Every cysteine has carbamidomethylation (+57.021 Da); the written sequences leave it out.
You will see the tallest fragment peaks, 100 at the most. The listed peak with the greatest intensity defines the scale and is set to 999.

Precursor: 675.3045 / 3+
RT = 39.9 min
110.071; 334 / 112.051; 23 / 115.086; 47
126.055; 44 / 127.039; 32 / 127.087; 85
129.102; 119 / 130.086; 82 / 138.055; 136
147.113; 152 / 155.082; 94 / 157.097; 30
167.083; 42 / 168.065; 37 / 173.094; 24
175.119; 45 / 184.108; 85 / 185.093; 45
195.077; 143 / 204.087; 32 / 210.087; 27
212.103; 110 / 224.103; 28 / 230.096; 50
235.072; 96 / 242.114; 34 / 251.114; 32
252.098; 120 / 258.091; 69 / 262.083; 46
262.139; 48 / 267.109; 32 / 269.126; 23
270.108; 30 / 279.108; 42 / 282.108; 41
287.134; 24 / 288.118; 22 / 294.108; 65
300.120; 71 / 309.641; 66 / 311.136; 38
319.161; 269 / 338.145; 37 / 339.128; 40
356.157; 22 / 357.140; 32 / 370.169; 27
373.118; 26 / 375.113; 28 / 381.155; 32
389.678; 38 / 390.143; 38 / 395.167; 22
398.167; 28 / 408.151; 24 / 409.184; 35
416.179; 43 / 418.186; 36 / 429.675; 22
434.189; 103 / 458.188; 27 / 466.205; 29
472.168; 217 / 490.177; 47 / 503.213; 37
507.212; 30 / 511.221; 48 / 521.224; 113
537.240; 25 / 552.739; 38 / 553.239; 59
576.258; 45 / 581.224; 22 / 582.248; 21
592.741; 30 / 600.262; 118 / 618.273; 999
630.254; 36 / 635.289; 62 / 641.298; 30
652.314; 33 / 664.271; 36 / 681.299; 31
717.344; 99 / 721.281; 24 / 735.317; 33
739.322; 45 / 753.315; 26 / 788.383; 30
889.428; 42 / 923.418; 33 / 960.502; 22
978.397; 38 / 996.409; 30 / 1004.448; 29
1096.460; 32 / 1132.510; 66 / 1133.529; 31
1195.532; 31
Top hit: NPGSQAAEHGADTAVPSDGDK - near certain, 99%
Theoretical neutral mass: 2022.8879 Da | Precursor mass error: +1.9 ppm | Backbone bonds with an ion: 15 of 20 | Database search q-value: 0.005 | Organism: Mus musculus | Termini: one end was not made by the enzyme | Residues whose order the peaks leave open: N1-P2, Q5-E8, G10-A11
What each peak is:
y6 618.27
imm(H) 110.07
y3 319.16
int(PSDGD) 472.17
y1 147.11
b2-NH3 195.08
b3-NH3 252.10
y1-H2O 129.10
y6-H2O 600.26
y5 521.22
b2 212.10
y4 434.19
y7 717.34
int(PG) 155.08
a2 184.11
int(PG-CO) 127.09
y1-NH3 130.09
int(PSD) 300.12
y6++ 309.64
y12 1132.51
y13++ 635.29
y2 262.14
int(PS) 185.09
y4-H2O 416.18
int(PS-H2O) 167.08
y9 889.43
int(PSD-H2O) 282.11
b4-NH3 339.13
y5-H2O 503.21
b4-H2O 338.15
int(AAEH) 409.18
int(PGS) 242.11
b3-H2O 251.11
int(HGAD) 381.16
int(PSDG) 357.14
int(EH) 267.11
int(PS-CO) 157.10
y8 788.38
int(ADT-H2O) 270.11
y10 1004.45
b5-H2O 466.21
int(SDGD) 375.11
int(PGS-H2O) 224.10
b6-H2O 537.24
int(TA) 173.09
int(SQA) 287.13
b3 269.13
int(AEHG) 395.17
int(ADT) 288.12
b4 356.16

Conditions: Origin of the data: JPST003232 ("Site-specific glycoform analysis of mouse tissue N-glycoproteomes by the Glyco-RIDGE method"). Sample from Mus musculus. Digestion enzyme: trypsin. Spectra were acquired on LTQ Orbitrap Velos.